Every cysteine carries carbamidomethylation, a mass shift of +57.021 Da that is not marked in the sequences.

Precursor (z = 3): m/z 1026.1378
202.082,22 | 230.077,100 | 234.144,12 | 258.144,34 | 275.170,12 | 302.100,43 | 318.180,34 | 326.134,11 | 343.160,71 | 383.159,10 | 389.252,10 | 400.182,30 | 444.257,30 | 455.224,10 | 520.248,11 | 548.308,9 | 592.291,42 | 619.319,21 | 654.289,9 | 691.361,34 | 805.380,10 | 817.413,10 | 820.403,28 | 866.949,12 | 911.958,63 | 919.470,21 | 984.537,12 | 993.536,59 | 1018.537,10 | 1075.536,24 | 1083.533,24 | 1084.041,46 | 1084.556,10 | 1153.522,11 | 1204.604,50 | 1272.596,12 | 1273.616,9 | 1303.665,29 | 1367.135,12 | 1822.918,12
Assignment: NDLGM[Oxidation]SNYPM[Oxidation]VPGHEVVGEVVEVGSDVSK
How sure: good, 90%
Chemical formula: C130H206N34O48S2; Precursor error: -8.1 ppm; Intensity explained: 63%; Neutral mass: 3075.392 Da; Order taken from the database: N1-D2, M5-Y8, P9-V11, P12-V16, G18-E19, G24-V27, S28-K29
Fragment annotation: a2 (202.08), b2 (230.08), y2 (234.14), b3-17 (326.13), b3 (343.16), b4-17 (383.16), b4 (400.18), int. PGHEV (520.25), y6 (592.29), int. PGHEVV (619.32), y7 (691.36), y8 (820.40), y18^2+ (911.96), y9 (919.47), y10 (1018.54), y21^2+ (1083.53), y21^2+ isotope (1084.04), y12 (1204.60), y13 (1303.67), y18 (1822.92)

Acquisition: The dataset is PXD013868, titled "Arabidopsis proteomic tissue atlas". The analysed material came from Arabidopsis thaliana. The sample: strain: Columbia-0; genotype: wild type. Proteolytic enzyme: trypsin. Mass spectrometer: Q Exactive HF. Fragmentation method: HCD.